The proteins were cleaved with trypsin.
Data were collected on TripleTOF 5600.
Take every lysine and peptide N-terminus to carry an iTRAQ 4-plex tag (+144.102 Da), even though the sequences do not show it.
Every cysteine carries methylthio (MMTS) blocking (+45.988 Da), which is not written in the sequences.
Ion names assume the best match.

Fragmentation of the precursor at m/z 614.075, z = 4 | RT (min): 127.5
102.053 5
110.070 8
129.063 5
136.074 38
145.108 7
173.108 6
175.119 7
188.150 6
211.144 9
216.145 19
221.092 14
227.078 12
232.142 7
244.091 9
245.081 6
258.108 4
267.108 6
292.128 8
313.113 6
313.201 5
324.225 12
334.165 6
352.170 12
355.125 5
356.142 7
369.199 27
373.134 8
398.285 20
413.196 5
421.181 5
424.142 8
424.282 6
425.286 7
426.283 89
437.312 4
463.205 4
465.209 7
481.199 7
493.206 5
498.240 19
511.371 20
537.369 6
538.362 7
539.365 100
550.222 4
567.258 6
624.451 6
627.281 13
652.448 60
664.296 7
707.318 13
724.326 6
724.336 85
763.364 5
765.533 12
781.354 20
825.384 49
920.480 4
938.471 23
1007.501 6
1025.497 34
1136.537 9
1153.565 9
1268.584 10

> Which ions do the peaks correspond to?
175.119 (y1 +R) | 232.142 (y2 +G) | 369.199 (y3 +H) | 498.240 (y4 +E) | 627.281 (y5 +E) | 724.336 (y6 +P) | 825.384 (y7 +T) | 413.196 (y7^2+) | 938.471 (y8 +I) | 1025.497 (y9 +S) | 1153.565 (y10 +Q) | 1268.584 (y11 +D) | 216.145 (b1 +A) | 313.201 (b2 +P) | 426.283 (b3 +L) | 539.365 (b4 +L) | 652.448 (b5 +L) | 765.533 (b6 +L) | 352.170 (y3-NH3) | 707.318 (y6-NH3) | 1007.501 (y9-H2O) | 1136.537 (y10-NH3) | 188.150 (a1) | 398.285 (a3) | 511.371 (a4) | 624.451 (a5) | 211.144 (internal PL) | 221.092 (internal YG) | 244.091 (internal DQ) | 258.108 (internal GAE) | 267.108 (internal EH) | 292.128 (internal YGA) | 355.125 (internal EDQ-H2O) | 356.142 (internal PEE) | 373.134 (internal EDQ) | 437.312 (internal PLLL) | 493.206 (internal PEEH) | 550.222 (internal PEEHG) | 110.070 (imm(H)) | 136.074 (imm(Y)) | 145.108 (tag ion)

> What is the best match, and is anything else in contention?
APLLLLYGAEDQSITPEEHGR (confidence 99%)

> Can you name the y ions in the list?
y1, y2, y3, y4, y5, y6, y7, y8, y9, y10 and y11.

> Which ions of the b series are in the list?
b1, b2, b3, b4, b5 and b6.

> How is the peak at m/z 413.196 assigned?
The ion at m/z 413.196 is y7^2+, corresponding to the last 7 residues (TPEEHGR), charge 2+.